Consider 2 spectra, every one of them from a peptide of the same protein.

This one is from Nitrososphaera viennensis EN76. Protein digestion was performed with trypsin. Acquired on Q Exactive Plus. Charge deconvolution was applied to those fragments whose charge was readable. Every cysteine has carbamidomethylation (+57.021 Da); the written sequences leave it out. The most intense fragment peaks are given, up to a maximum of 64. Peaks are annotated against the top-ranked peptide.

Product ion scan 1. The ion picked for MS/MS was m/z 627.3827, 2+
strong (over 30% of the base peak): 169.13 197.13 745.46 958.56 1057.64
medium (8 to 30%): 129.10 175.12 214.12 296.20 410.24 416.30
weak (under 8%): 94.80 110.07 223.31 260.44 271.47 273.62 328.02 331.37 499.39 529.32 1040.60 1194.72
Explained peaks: 197.13 = b2, 169.13 = a2, 1057.64 = y9, 745.46 = y6, 958.56 = y8, 296.20 = b3, 129.10 = y1-H2O, 410.24 = b4, 416.30 = y3, 214.12 = VN internal, 529.32 = y9²⁺, 1040.60 = y9-NH3
Sequence: PVVNVTLDRLK (near certain, 99%)

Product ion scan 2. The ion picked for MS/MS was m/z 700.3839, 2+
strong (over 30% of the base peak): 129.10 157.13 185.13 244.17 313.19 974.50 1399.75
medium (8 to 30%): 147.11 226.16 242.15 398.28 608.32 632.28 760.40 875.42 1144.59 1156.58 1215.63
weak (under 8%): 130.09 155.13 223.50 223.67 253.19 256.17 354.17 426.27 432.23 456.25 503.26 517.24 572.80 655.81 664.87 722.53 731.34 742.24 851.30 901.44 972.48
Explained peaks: 244.17 = y2, 157.13 = a2, 1399.75 = precursor, 185.13 = b2, 313.19 = b4, 129.10 = y1-H2O, 974.50 = y9, 875.42 = y8, 608.32 = y12²⁺, 1144.59 = y11, 226.16 = y2-H2O, 1156.58 = b12, 147.11 = y1, 1215.63 = y12, 760.40 = y7, 398.28 = a5, 242.15 = LAG internal, 503.26 = y5, 664.87 = y13²⁺, 572.80 = y11²⁺, 256.17 = b3, 432.23 = y4, 426.27 = b5, 130.09 = y1-NH3
Sequence: ALAGLVDKEAGMPK (near certain, 99%)

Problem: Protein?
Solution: phenylalanine--tRNA ligase (pheT, A0A060HFR5).

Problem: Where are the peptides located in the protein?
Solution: PVVNVTLDRLK (2-12), ALAGLVDKEAGMPK (62-75).

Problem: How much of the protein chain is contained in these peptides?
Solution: A total of 25 of 555 residues (5%).